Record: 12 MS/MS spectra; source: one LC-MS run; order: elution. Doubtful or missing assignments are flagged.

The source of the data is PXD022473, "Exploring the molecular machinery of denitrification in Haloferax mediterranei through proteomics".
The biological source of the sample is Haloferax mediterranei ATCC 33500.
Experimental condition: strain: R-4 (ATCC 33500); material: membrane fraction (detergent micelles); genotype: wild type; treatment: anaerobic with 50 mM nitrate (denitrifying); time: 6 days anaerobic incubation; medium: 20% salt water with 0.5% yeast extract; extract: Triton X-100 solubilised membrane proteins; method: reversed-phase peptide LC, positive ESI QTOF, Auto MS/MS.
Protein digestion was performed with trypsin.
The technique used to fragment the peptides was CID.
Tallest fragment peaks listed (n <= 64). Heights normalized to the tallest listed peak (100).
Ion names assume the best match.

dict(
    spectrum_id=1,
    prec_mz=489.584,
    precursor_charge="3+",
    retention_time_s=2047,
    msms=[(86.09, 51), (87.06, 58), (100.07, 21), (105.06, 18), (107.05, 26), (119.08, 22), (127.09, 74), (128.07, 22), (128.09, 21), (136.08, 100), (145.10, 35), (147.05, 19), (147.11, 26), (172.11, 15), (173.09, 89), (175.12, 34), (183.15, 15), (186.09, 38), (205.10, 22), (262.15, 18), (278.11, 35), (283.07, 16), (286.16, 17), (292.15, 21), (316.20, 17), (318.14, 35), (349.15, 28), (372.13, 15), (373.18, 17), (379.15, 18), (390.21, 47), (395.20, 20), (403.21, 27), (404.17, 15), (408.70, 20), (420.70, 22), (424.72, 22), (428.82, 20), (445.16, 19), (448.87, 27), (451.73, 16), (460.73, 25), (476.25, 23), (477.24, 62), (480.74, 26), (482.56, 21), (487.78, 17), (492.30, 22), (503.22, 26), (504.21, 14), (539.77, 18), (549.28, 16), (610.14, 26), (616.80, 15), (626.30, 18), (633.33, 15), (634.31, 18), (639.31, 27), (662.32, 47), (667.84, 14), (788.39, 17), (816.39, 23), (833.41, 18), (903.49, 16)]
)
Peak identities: 175.12 y1 +R, 262.15 y2 +S, 390.21 y3 +Q, 477.24 y4 +S, 662.32 y6 +NA, 833.41 y7 +K[Carbamyl], 173.09 b2 +AT, 634.31 b6, 403.21 b7++ +K[Carbamyl], 373.18 y3-NH3, 816.39 y7-NH3, 408.70 y7-NH3++, 639.31 y11-NH3++, 318.14 b3-H2O, 503.22 b5-H2O, 504.21 b5-NH3, 788.39 b7-NH3, 451.73 b8-NH3++, 145.10 a2, 186.09 int. NA, 278.11 int. YN, 349.15 int. YNA, 86.09 L/I immonium, 87.06 N immonium, 136.08 Y immonium
Rank 1: ATYNALK[Carbamyl]NASQSR
Confidence in the match: strong
Theoretical neutral mass: 1465.7274 Da | Matched intensity: 52% | Observed mass: 1465.730 Da

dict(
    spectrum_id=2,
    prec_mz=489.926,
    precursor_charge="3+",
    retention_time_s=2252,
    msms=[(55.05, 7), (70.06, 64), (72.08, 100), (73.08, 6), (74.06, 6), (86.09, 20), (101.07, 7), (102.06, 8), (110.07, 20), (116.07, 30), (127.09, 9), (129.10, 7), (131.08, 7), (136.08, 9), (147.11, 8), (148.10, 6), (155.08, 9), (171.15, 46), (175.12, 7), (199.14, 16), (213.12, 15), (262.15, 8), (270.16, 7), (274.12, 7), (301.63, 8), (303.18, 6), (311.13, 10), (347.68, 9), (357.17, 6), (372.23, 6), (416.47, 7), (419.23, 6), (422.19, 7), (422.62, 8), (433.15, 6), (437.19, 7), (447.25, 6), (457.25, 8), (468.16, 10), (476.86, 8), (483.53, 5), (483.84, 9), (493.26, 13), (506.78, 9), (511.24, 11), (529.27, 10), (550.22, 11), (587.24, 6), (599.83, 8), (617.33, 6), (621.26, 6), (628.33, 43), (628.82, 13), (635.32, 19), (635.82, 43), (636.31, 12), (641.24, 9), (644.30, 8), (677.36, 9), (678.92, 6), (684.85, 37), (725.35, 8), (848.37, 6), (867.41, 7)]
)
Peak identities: 116.07 y1 +P, 213.12 y2 +P, 635.32 y13++, 684.85 y14++ +V, 199.14 b2 +VV, 506.78 b10++, 599.83 b12++ +GE, 628.33 b13++ +G, 171.15 a2, 127.09 int. GP-CO, 155.08 int. GP, 70.06 P immonium, 72.08 V immonium, 86.09 L/I immonium, 101.07 Q immonium, 102.06 E immonium, 110.07 H immonium
Rank 1: VVALHQGGIHGEGPP
Confidence in the match: weak
Observed mass: 1466.756 Da

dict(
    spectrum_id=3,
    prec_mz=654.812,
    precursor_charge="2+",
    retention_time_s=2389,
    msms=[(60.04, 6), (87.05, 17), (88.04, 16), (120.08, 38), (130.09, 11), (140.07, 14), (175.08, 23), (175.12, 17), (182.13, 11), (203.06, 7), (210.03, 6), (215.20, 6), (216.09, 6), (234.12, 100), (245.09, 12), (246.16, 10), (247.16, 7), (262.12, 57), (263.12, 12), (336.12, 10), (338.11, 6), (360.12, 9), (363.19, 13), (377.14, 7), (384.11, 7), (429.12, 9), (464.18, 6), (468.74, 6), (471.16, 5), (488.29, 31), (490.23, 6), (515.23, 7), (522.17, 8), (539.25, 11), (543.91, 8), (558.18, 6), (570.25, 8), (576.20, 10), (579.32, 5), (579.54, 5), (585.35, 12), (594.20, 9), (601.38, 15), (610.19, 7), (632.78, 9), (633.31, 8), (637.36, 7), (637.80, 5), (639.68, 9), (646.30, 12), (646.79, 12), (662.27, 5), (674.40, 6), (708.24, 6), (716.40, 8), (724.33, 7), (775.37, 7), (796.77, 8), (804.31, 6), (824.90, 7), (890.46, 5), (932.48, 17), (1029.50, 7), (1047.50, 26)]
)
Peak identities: 175.12 y1 +R, 246.16 y2 +A, 488.29 y4 +AK[Carbamyl], 601.38 y5 +I, 716.40 y6 +D, 932.48 y8 +SE, 1047.50 y9 +D, 262.12 b2 +NF, 377.14 b3 +D, 464.18 b4 +S, 708.24 b6 +ED, 1029.50 y9-H2O, 245.09 b2-NH3, 360.12 b3-NH3, 576.20 b5-NH3, 804.31 b7-NH3, 87.05 a1, 234.12 a2, 646.30 p-NH3++, 60.04 S immonium, 88.04 D immonium, 120.08 F immonium
Rank 1: NFDSEDIAK[Carbamyl]AR
Confidence in the match: strong
Theoretical neutral mass: 1307.6106 Da | Matched intensity: 56% | Taxon: Haloferax mediterranei | Observed mass: 1307.609 Da

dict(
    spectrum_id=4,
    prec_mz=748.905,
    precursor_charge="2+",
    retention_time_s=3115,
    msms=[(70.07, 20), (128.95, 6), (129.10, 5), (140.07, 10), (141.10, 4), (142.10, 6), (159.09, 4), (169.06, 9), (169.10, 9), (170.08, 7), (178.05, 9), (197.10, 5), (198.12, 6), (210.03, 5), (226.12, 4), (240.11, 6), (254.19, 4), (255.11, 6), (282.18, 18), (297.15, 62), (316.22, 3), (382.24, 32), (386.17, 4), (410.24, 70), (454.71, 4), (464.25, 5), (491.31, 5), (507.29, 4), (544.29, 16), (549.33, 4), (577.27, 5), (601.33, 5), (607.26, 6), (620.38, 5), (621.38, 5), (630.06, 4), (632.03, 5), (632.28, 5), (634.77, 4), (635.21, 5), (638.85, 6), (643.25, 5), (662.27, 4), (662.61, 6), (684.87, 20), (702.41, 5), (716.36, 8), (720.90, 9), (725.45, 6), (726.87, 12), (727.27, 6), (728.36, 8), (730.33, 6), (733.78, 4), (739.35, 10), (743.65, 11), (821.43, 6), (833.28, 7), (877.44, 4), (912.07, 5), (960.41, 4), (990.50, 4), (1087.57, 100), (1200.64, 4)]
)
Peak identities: 877.44 y11, 990.50 y12 +L, 1087.57 y13 +P, 544.29 y13++, 1200.64 y14 +I, 684.87 y16++ +PA, 226.12 b3 +GAP, 297.15 b4 +A, 410.24 b5 +I, 507.29 b6 +P, 620.38 b7 +L, 129.10 y1-H2O, 198.12 a3, 382.24 a5, 169.10 int. AP, 282.18 int. PAI, 70.07 P immonium
Rank 1: GAPAIPLGGASAAASASK
Confidence in the match: moderate
Observed mass: 1495.795 Da

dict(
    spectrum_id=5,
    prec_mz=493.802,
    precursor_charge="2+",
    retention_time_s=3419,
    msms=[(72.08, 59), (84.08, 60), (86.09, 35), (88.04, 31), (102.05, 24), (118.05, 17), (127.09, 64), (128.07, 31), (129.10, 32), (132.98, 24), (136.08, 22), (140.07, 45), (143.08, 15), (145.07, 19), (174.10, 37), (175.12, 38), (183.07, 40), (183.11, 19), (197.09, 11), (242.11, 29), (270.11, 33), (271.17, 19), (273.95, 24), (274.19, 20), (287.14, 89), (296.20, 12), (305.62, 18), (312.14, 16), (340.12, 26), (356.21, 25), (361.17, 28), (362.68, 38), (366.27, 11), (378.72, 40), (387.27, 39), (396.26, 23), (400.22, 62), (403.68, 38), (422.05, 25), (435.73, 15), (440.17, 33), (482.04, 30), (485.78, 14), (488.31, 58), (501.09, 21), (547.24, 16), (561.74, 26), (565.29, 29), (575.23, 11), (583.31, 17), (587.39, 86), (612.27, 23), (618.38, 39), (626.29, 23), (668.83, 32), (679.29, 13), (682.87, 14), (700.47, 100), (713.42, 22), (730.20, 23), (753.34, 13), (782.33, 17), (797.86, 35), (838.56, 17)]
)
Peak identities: 175.12 y1 +R, 274.19 y2 +V, 387.27 y3 +L, 488.31 y4 +T, 587.39 y5 +V, 700.47 y6 +L, 287.14 b2 +DK[Carbamyl], 400.22 b3 +L, 713.42 b6 +VTL, 270.11 b2-NH3, 583.31 b5-NH3, 88.04 a1, 72.08 V immonium, 86.09 L/I immonium
Rank 1: DK[Carbamyl]LVTLVR
Confidence in the match: weak
Runners-up: [Carbamyl]-DKLVTLVR, very weak
These differ only in where the modification sits.
Taxon: Haloferax mediterranei | Observed mass: 985.589 Da

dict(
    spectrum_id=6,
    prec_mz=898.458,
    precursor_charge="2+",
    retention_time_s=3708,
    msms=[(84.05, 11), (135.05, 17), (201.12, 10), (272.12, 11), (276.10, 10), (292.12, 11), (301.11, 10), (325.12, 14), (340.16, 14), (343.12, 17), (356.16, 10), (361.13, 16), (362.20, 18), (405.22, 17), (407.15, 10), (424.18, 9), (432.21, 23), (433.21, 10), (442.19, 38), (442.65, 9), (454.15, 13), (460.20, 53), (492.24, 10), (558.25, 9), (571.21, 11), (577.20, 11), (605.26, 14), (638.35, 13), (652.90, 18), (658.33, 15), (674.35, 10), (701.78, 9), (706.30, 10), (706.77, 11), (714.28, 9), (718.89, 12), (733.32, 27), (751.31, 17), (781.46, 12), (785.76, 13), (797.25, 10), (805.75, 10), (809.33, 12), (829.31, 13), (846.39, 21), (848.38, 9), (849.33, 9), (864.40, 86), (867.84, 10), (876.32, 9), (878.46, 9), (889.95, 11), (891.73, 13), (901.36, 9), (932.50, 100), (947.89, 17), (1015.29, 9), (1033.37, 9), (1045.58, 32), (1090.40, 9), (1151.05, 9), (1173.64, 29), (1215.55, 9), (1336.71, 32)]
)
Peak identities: 362.20 y4, 932.50 y10, 1045.58 y11 +I, 1173.64 y12 +Q, 1336.71 y13 +Y, 460.20 b5, 864.40 b8 +YQI, 201.12 y2-NH3, 343.12 b4-H2O, 442.19 b5-H2O, 605.26 b6-H2O, 733.32 b7-H2O, 846.39 b8-H2O, 432.21 a5, 889.95 p-NH3++, 492.24 int. TVYQ
Rank 1: N[Deamidated]GSTVYQIPSTTIASGAK
Confidence in the match: strong
Theoretical neutral mass: 1794.9000 Da | Matched intensity: 49% | Observed mass: 1794.901 Da

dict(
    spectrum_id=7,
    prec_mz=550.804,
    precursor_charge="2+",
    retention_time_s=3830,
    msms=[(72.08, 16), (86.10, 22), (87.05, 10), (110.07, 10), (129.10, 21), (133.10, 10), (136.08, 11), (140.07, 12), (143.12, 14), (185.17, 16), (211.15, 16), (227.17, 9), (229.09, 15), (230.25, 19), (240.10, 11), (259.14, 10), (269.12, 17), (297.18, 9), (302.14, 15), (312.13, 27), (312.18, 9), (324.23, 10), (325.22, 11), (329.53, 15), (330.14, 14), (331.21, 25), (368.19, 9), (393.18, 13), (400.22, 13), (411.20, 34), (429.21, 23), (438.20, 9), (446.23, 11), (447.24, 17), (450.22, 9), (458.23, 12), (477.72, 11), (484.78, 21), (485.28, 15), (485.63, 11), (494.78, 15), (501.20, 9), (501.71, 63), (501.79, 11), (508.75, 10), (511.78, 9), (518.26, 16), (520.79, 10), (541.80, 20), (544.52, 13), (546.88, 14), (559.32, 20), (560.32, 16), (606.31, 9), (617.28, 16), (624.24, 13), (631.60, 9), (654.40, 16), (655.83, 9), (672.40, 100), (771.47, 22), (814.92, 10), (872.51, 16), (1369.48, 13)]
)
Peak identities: 331.21 y3 +GVR, 446.23 y4 +D, 559.32 y5 +I, 672.40 y6 +L, 771.47 y7 +V, 872.51 y8 +T, 229.09 b2 +[Carbamyl]-AN, 330.14 b3 +T, 429.21 b4 +V, 654.40 y6-H2O, 484.78 y9-H2O++, 485.28 y9-NH3++, 312.13 b3-H2O, 411.20 b4-H2O, 302.14 a3, 541.80 p-H2O++, 227.17 int. LI, 72.08 V immonium, 86.10 L/I immonium
Rank 1: [Carbamyl]-ANTVLIDGVR
Confidence in the match: strong
Theoretical neutral mass: 1099.5986 Da | Matched intensity: 42% | Taxon: Haloferax mediterranei | Observed mass: 1099.593 Da

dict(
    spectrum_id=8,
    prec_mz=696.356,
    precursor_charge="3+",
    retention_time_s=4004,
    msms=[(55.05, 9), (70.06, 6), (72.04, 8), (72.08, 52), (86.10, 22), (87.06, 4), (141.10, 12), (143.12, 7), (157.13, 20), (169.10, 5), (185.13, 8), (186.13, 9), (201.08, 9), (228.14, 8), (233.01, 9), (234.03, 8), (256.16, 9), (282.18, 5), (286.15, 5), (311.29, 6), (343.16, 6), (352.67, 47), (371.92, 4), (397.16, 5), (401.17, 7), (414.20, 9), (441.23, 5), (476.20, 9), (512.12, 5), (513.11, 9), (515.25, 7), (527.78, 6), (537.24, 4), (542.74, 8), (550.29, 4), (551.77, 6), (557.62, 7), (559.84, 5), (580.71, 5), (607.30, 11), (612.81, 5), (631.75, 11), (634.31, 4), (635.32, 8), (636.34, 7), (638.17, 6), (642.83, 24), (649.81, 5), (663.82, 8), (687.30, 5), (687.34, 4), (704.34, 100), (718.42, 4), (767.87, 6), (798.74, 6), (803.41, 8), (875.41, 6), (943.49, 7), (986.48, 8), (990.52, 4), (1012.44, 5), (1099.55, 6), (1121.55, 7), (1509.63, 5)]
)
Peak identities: 704.34 y6, 352.67 y6++, 803.41 y7 +V, 185.13 b2 +AL, 256.16 b3 +A, 986.48 b9, 1099.55 b10 +L, 550.29 b10++, 607.30 b11++ +N, 642.83 b12++ +A, 634.31 b12-NH3++, 157.13 a2, 141.10 int. PA-CO, 169.10 int. PA, 228.14 int. LN, 343.16 int. DLN, 414.20 int. DLNA, 70.06 P immonium, 72.08 V immonium, 86.10 L/I immonium, 87.06 N immonium
Rank 1: ALAEEK[Carbamyl]SVDLNAVPATEMR
Confidence in the match: very weak
Observed mass: 2086.046 Da

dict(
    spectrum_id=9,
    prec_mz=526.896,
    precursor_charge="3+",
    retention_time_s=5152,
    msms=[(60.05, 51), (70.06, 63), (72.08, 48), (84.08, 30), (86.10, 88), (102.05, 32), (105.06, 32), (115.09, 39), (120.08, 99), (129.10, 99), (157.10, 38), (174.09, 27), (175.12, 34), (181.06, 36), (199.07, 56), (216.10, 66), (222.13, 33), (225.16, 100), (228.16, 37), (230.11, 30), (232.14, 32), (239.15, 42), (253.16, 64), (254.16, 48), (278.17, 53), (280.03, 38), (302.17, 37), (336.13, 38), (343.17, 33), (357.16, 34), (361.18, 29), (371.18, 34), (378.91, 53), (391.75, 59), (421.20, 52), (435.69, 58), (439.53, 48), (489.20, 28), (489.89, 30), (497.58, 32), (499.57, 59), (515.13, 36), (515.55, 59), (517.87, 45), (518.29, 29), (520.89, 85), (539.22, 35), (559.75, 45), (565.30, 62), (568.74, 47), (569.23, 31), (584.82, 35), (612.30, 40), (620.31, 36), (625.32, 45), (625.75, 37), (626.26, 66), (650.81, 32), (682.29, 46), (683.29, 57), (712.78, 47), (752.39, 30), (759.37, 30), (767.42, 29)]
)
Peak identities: no ion series assigned
Rank 1: no confident match
Observed mass: 1577.666 Da

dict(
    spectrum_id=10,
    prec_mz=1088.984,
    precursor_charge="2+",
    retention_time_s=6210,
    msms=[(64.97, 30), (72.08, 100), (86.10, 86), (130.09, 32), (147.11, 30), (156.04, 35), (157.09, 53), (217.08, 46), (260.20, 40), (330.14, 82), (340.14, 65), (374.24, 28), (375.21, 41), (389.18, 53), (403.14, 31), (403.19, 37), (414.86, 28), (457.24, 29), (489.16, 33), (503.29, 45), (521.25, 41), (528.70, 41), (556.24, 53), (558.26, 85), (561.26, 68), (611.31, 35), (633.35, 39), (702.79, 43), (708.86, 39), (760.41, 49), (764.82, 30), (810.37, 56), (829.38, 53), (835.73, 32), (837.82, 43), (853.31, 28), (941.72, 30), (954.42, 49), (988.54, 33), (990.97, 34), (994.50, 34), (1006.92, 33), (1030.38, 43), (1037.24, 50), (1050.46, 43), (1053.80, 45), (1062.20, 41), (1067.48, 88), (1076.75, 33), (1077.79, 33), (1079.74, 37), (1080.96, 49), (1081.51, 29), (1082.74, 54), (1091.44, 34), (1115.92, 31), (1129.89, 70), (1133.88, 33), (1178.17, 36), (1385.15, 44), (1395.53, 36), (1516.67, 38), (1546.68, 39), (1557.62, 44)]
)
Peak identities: 147.11 y1 +K, 260.20 y2 +I, 503.29 y4 +DQ, 760.41 y7 +SVA, 403.14 b4, 130.09 y1-NH3, 217.08 a2, 72.08 V immonium, 86.10 L/I immonium
Rank 1: DEASPYAAMQMAESVADQIK, carrying a sodium ion in place of a proton (+21.982 Da) at an undetermined site
Confidence in the match: very weak
Observed mass: 2175.953 Da

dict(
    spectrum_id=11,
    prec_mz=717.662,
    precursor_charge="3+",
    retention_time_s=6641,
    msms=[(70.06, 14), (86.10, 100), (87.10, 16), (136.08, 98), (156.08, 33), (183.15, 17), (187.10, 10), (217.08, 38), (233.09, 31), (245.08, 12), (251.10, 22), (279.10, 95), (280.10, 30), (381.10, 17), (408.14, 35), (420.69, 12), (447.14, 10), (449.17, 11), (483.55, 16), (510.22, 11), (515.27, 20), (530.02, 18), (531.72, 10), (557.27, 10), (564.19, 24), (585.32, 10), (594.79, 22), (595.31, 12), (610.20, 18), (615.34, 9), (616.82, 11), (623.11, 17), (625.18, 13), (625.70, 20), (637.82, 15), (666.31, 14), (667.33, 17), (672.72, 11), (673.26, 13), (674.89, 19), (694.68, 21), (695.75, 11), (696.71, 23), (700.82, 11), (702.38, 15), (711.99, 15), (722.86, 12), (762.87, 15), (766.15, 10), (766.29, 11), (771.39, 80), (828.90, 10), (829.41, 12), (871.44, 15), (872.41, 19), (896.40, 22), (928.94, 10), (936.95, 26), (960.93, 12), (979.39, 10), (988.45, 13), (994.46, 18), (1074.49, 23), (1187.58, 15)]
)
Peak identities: 156.08 y1 +H, 420.69 y7++, 1074.49 y9 +FS, 1187.58 y10 +L, 637.82 y11++ +S, 666.31 y12++ +G, 722.86 y13++ +L, 771.39 y14++ +P, 828.90 y15++ +D, 872.41 y16++ +S, 936.95 y17++ +E, 994.46 y18++ +D, 279.10 b2 +YD, 408.14 b3 +E, 610.20 b5 +SD, 896.40 b16++, 960.93 b17-H2O++, 251.10 a2, 217.08 int. ES, 245.08 int. DE, 70.06 P immonium, 86.10 L/I immonium, 136.08 Y immonium
Rank 1: YDESDPLGSLFSTIHEFGH
Confidence in the match: very strong
Theoretical neutral mass: 2149.9593 Da | Matched intensity: 55% | Taxon: Haloferax mediterranei | Observed mass: 2149.964 Da

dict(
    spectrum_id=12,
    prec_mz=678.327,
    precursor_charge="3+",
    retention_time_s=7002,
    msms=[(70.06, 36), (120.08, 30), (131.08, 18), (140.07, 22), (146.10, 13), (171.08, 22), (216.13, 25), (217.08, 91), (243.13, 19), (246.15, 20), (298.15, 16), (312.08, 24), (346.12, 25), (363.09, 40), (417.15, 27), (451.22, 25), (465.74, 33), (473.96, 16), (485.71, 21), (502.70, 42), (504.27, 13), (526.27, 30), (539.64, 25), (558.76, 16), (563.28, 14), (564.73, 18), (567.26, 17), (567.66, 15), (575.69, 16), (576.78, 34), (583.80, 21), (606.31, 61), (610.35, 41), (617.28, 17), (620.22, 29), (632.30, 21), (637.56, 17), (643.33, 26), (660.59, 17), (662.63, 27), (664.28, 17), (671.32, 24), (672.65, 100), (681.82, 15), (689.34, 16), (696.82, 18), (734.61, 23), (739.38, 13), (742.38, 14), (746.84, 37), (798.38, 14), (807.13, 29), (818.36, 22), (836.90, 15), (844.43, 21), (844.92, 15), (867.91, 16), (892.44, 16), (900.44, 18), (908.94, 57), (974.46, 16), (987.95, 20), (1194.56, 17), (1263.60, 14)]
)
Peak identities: no ion series assigned
Rank 1: no confident match
Observed mass: 2031.959 Da